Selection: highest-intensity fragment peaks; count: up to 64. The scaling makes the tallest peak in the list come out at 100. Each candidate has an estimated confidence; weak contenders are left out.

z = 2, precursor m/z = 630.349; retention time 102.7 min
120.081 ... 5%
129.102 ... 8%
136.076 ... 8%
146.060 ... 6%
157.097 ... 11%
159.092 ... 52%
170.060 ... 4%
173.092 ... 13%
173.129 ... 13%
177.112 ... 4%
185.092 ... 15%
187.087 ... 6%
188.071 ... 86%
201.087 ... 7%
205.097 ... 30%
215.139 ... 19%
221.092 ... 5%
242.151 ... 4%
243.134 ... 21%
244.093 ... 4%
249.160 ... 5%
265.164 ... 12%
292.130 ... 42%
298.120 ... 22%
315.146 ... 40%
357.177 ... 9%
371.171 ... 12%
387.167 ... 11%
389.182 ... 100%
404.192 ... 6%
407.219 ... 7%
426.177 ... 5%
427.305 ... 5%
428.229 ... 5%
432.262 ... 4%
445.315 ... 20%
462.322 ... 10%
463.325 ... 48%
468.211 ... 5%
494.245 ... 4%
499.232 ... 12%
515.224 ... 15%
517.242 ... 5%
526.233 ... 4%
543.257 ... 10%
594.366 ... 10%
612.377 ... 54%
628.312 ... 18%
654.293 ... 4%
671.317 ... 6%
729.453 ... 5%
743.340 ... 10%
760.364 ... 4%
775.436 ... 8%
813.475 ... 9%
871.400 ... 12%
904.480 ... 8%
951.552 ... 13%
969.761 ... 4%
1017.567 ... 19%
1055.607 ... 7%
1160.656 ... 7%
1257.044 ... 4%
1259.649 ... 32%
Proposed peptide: IELEETIKVW
Confidence in the match: 0.99
Formula: C59H94N12O18
Calculated monoisotopic mass: 1258.6809 Da
Matched intensity: 18%
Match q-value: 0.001
Protein match: NADH dehydrogenase [ubiquinone] 1 alpha subcomplex subunit 6 (NDUFA6, P56556)
Species: Homo sapiens
Stretches of unproven order: I1-E2, E5-I7, K8-V9
Fragment assignments:
| m/z | ion |
|---|---|
| 205.097 | y1 |
| 432.262 | y3 |
| 775.436 | y6 |
| 904.480 | y7 |
| 1017.567 | y8 |
| 243.134 | b2 |
| 1055.607 | b9 |
| 187.087 | y1-H2O |
| 215.139 | a2 |
| 159.092 | W immonium |
Further peaks fit a co-eluting peptide: AEWQLDQPSW, charge 2, m/z 630.29; its peaks: b2 201.087, y2 292.130, b3 387.167, y3 389.182, b4 515.224, y4 517.242, b5 628.312, b6 743.340, b7 871.400

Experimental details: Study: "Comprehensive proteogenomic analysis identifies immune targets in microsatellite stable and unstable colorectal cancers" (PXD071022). The biological source of the sample is Homo sapiens. Sample conditions: material: primary tumor tissue (colon); clinical group: colorectal signet ring cell carcinoma; extract: HLA class I peptides (W6/32 immunoprecipitation). No protease digestion was performed before the peptides were measured. Mass spectrometer used: Orbitrap Ascend.